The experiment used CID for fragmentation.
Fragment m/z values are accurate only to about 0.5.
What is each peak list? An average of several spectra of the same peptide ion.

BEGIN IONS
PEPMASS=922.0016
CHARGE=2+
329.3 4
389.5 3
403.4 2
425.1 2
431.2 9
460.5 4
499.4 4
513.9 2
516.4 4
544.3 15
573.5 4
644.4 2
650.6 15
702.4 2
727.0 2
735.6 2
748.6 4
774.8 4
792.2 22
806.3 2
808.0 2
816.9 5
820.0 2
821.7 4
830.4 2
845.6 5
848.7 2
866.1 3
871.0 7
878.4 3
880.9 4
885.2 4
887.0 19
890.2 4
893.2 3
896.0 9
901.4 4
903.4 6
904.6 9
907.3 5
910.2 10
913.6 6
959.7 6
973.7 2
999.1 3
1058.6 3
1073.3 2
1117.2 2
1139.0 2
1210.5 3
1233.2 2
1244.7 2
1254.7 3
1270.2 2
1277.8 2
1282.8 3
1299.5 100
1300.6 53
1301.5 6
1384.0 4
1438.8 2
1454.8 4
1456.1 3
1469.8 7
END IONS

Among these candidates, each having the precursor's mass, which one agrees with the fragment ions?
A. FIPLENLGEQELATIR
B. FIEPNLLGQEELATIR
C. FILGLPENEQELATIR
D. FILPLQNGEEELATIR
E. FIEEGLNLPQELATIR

FILGLPENEQELATIR, listed as C.

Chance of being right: 0.99
Peaks accounted for: y4 = 460.5 | y5 = 573.5 | y6 = 702.4 | y7 = 830.4 | y8 = 959.7 | y11 = 1299.5 | y11++ = 650.6 | y13 = 1469.8 | y13++ = 735.6 | y14++ = 792.2 | b4 = 431.2 | b5 = 544.3 | b13 = 1454.8 | y11-NH3 = 1282.8 | a4 = 403.4 | a5 = 516.4 | y11 isotope = 1300.6